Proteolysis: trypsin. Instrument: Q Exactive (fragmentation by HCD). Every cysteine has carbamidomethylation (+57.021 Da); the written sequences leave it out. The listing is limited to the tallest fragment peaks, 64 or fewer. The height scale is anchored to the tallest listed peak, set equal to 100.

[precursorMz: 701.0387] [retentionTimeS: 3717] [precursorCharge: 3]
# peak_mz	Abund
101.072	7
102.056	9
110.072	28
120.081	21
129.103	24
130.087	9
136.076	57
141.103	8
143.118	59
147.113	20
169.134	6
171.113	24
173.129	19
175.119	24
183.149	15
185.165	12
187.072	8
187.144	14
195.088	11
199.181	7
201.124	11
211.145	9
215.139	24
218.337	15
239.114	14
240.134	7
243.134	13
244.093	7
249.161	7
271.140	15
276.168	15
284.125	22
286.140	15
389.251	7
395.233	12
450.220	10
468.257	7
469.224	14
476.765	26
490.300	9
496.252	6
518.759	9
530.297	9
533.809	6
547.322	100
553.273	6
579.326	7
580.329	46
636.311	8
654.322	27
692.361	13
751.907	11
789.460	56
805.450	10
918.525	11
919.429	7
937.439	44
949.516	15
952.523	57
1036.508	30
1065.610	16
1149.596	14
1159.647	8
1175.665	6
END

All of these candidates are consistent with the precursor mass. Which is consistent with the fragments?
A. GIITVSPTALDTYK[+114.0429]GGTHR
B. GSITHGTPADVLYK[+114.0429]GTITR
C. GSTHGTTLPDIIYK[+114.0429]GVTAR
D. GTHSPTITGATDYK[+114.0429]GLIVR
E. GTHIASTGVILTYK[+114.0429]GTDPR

(B)

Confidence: very high
Marked peaks: imm H (110.072) | imm Y (136.076) | internal SI-CO (173.129) | y(1) (175.119) | internal AD (187.072) | internal IT-CO (187.144) | internal HG (195.088) | internal SI (201.124) | internal IT (215.139) | internal TH (239.114) | b(3)-H2O (240.134) | y(2) (276.168) | internal PAD (284.125) | internal ADV (286.140) | y(3) (389.251) | y(6)(2+) (395.233) | y(7)-NH3(2+) (468.257) | b(10)(2+) (469.224) | y(7)(2+) (476.765) | y(4) (490.300) | b(5) (496.252) | b(11)(2+) (518.759) | y(5)-NH3 (530.297) | y(5) (547.322) | b(6) (553.273) | b(7)-H2O (636.311) | b(7) (654.322) | y(6) (789.460) | b(10)-H2O (919.429) | b(10) (937.439) | y(7) (952.523) | b(11) (1036.508) | y(8) (1065.610) | b(12) (1149.596)